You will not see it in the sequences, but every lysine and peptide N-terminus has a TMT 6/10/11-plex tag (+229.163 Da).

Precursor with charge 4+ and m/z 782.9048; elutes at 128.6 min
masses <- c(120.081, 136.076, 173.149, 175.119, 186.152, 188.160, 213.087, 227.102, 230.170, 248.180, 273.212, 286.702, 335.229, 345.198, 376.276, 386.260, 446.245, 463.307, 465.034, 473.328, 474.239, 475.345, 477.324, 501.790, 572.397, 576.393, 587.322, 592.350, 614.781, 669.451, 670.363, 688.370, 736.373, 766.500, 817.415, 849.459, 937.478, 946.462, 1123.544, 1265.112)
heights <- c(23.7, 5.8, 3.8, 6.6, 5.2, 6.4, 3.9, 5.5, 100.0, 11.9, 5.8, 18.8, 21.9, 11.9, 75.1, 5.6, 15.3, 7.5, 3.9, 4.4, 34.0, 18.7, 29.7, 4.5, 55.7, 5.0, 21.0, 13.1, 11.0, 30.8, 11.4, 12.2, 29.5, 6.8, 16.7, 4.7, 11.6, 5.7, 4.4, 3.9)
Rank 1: DELTEEES[Phospho]LSGKDYLDPPPVK
ID confidence: 60%
Close rivals: DELTEEESLS[Phospho]GKDYLDPPPVK (confidence 35%)
Measured neutral mass: 3127.590 Da
Fragment assignments (first sequence): 136.076 [Y immonium], 213.087 [internal DP], 230.170 [whole tag], 286.702 [y3^2], 335.229 [y4^2], 345.198 [b1], 376.276 [y1], 446.245 [a2], 474.239 [b2], 475.345 [y2], 572.397 [y3], 587.322 [b3], 669.451 [y4], 670.363 [b4-H2O], 688.370 [b4], 766.500 [y5], 817.415 [b5], 937.478 [b13-H3PO4^2], 946.462 [b6]

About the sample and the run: Sample organism: Arabidopsis thaliana. The sample: material: leaf thylakoid membrane; extract: phosphopeptides (Fe3+-NTA IMAC enrichment); fraction: 03. Digestion: trypsin. Spectra were acquired on Q Exactive.